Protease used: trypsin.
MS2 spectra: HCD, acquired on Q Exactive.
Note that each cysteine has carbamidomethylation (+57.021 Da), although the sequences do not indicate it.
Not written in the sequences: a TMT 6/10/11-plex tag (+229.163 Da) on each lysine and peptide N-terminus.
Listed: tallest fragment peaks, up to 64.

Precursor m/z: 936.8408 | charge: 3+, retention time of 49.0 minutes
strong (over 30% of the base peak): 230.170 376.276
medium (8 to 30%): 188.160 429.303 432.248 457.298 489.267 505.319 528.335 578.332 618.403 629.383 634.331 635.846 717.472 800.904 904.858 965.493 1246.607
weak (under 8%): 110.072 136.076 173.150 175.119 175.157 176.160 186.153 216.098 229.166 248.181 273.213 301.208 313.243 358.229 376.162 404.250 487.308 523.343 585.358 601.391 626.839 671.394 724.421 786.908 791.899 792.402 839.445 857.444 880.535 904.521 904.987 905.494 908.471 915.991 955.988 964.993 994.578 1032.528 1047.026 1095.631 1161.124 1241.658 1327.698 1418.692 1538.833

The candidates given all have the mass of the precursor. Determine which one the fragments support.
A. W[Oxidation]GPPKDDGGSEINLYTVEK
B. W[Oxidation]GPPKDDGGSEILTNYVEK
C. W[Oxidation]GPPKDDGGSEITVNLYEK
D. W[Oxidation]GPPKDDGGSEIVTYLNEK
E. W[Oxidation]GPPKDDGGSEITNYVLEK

It is E, W[Oxidation]GPPKDDGGSEITNYVLEK.

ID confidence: 90%
Interpreted peaks:
| m/z | ion |
|---|---|
| 376.276 | y1 +K |
| 505.319 | y2 +E |
| 618.403 | y3 +L |
| 717.472 | y4 +V |
| 880.535 | y5 +Y |
| 994.578 | y6 +N |
| 1095.631 | y7 +T |
| 1538.833 | y12 |
| 432.248 | b1 +W[Oxidation] |
| 489.267 | b2 +G |
| 578.332 | b6^2 |
| 635.846 | b7^2 +D |
| 1327.698 | b8 +G |
| 800.904 | b11^2 +GSE |
| 857.444 | b12^2 +I |
| 964.993 | b14^2 +TN |
| 487.308 | y2-H2O |
| 626.839 | b7-H2O^2 |
| 791.899 | b11-H2O^2 |
| 955.988 | b14-H2O^2 |
| 404.250 | a1 |
| 216.098 | internal TN |
| 839.445 | internal PPKDDG |
| 136.076 | Y immonium |
| 230.170 | cleaved tag |
| 792.402 | b11-H2O^2 isotope |
| 965.493 | b14^2 isotope |